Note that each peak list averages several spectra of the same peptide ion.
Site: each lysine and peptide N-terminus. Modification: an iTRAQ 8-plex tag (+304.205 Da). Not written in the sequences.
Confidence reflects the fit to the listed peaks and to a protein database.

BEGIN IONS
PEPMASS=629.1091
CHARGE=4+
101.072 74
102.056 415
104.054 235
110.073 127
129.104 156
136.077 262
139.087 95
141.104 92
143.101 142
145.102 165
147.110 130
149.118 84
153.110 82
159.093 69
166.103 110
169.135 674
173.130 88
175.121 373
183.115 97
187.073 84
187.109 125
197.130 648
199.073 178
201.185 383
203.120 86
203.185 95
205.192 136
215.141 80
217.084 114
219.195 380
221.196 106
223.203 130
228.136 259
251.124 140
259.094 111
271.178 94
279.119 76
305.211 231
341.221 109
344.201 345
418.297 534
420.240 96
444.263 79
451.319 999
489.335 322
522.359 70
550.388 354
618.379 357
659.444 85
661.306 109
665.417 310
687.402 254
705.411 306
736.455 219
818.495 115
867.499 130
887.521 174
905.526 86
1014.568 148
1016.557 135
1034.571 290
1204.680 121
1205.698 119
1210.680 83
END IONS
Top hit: LAESLSEIGVPVFMADVK, probability 0.99
Chemical formula: C100[13C]14H189N25[15N]2O33S; Bond coverage: 15 of 17; From protein: Uncharacterized protein YjgR (yjgR, P39342); Species: Escherichia coli
Ions assigned: 451.319: y1, 550.388: y2, 665.417: y3, 736.455: y4, 867.499: y5, 1014.568: y6, 1210.680: y8, 418.297: b1, 489.335: b2, 618.379: b3, 705.411: b4, 818.495: b5, 905.526: b6, 1034.571: b7, 1204.680: b9, 687.402: b4-18, 887.521: b6-18, 1016.557: b7-18, 169.135: VP-28 internal, 187.073: AD internal, 197.130: VP internal, 199.073: ES-18 internal, 217.084: ES internal, 251.124: FM-28 internal, 279.119: FM internal, 344.201: PVF internal, 661.306: PVFMAD internal, 102.056: imm E, 104.054: imm M, 305.211: whole tag, 1205.698: b9 isotope

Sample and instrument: Sample origin: Escherichia coli. The data were collected using HCD fragmentation.